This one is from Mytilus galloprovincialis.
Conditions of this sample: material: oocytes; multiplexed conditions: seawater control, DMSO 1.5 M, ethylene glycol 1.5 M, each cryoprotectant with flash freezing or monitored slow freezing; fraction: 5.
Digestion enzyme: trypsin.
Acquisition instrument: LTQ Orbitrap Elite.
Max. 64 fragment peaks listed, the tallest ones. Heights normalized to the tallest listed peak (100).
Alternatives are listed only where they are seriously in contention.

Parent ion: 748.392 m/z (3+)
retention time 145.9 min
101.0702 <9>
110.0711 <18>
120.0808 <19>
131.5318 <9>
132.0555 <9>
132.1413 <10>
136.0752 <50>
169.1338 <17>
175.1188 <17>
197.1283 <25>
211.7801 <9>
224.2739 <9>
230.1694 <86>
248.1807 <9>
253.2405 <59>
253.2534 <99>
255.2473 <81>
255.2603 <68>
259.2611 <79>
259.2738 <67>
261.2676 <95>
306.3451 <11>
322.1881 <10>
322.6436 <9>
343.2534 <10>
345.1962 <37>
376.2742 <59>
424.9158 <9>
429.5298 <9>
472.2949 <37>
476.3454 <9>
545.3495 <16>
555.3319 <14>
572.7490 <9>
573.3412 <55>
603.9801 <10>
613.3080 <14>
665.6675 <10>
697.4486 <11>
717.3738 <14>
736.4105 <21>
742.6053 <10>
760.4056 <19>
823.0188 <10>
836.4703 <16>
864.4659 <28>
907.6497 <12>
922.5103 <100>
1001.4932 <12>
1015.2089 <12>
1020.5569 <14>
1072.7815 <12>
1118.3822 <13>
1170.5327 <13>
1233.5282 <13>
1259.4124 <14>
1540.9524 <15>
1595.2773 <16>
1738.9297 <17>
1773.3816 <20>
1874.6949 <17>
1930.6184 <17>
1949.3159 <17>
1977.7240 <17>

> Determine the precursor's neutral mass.
Neutral mass = 3 × (m/z − 1.00728) = 2242.154 Da.

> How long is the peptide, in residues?
It has 16 residues.

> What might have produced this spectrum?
{"(+229.16)-LETYQNNTQPVLQYFR": "99%"}

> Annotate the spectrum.
101.0702 imm Q; 120.0808 imm F; 136.0752 imm Y; 175.1188 y1; 230.1694 intact tag; 322.1881 y2; 343.2534 b1; 472.2949 b2; 545.3495 a3; 555.3319 b3-H2O; 573.3412 b3; 613.3080 y4; 736.4105 b4; 836.4703 a5; 864.4659 b5; 922.5103 y7

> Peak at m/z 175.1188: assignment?
The identity of the m/z 175.1188 peak is y1: the last residue (R), charge 1+.

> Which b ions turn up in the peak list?
b1, b2, b3, b4 and b5.

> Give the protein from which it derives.
GTP:AMP phosphotransferase, mitochondrial (MGAL_10B066388, A0A8B6EUN2), residues 171 to 186; number of other genes with the same peptide: 2.

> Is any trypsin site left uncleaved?
Count: 0.